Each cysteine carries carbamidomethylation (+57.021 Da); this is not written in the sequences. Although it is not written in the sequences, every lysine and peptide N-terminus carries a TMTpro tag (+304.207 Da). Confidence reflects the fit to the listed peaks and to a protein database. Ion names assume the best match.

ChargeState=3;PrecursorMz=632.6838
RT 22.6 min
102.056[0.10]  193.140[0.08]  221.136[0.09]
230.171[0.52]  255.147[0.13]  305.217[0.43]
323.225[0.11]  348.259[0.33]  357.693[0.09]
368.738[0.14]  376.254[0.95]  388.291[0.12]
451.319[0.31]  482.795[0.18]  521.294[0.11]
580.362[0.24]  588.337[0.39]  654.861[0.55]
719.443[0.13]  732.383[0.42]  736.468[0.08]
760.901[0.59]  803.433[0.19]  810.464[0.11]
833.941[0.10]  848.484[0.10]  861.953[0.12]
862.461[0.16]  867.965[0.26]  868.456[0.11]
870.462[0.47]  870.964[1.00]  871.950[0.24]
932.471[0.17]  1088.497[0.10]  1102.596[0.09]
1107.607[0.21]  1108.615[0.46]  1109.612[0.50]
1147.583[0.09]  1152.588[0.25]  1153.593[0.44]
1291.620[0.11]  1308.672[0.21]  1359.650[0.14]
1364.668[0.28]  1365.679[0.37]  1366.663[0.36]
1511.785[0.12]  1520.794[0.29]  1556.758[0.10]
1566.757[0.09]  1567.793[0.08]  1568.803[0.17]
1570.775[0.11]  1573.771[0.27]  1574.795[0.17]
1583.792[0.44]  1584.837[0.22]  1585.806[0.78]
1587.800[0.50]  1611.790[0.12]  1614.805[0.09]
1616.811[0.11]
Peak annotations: 376.254 -> b1, 760.901 -> y11^2, 654.861 -> y9^2, 305.217 -> tag ion, 732.383 -> b5, 588.337 -> b3, 348.259 -> a1, 451.319 -> y1, 1520.794 -> y11, 580.362 -> y2, 803.433 -> b6, 482.795 -> y5^2, 932.471 -> b7, 368.738 -> y3^2, 719.443 -> y3-NH3, 848.484 -> y4-NH3, 102.056 -> immonium E, 736.468 -> y3
First choice: APDSGAEVEREK - confident, 99%
Modifications: only the fixed ones
Elemental formula: C68[13C]14H136N18[15N]4O28
Theoretical neutral mass: 1895.0246 Da
Matched intensity: 34%
Backbone bonds with an ion: 8 of 11
Protein: Microtubule-associated protein 1A (Map1a, Q9QYR6)
Residues: 608-619
Species: Mus musculus
Precursor neutral mass: 1895.030 Da
Order taken from the database: P2-D3, S4-G5, V8-E9

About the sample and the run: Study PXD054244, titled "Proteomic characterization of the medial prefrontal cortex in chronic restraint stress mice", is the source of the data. Taxonomy: Mus musculus. Proteins were subjected to digestion with trypsin. The spectra were recorded on Orbitrap Fusion Lumos.